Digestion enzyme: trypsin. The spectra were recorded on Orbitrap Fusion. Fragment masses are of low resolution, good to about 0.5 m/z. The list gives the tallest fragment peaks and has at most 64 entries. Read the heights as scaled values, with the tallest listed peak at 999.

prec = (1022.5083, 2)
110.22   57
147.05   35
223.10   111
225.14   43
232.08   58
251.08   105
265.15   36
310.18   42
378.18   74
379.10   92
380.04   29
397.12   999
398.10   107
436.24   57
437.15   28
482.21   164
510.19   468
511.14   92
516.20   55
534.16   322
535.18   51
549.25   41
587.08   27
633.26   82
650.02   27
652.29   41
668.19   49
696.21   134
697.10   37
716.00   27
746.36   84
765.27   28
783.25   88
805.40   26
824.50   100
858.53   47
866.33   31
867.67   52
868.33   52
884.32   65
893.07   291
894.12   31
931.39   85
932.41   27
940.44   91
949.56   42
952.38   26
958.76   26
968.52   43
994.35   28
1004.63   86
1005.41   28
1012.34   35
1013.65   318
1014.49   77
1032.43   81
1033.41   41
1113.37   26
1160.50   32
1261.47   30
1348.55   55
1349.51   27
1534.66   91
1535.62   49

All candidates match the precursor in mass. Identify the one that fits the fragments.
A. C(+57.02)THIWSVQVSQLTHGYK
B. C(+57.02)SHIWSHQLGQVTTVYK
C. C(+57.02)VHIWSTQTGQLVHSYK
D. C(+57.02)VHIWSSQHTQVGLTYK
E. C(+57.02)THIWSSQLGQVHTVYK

C fits best. The b and y ion matches total 8 for A, 7 for B, 23 for C, 13 for D and 11 for E.

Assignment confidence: 90%
Not ruled out: C(+57.02)VHIWSTQTGQLVSHYK (confidence 5%)
Interpreted peaks, taking the likeliest candidate:
ion	m/z
y(1)	147.05
a(2)	232.08
y(2)	310.18
b(3)-H2O or y(3)-H2O	379.10
y(3) or b(3)	397.12
a(4)	482.21
b(4)	510.19
b(4) iso1	511.14
y(4)-H2O	516.20
y(4)	534.16
y(4) iso1	535.18
y(5)	633.26
a(5)	668.19
b(5)	696.21
b(5) iso1	697.10
y(6)	746.36
b(6)-H2O	765.27
b(6)	783.25
y(14)++ or b(14)++	824.50
b(7)-H2O	866.33
b(7)	884.32
y(15)++	893.07
y(8)	931.39
y(8) iso1	932.41
b(16)-H2O++	940.44
b(8)-H2O	994.35
b(8)	1012.34
precursor-H2O++	1013.65
y(9)	1032.43
y(9) iso1	1033.41
b(9)	1113.37
y(10)	1160.50
y(11)	1261.47
y(12)	1348.55
y(12) iso1	1349.51
y(13)	1534.66
y(13) iso1	1535.62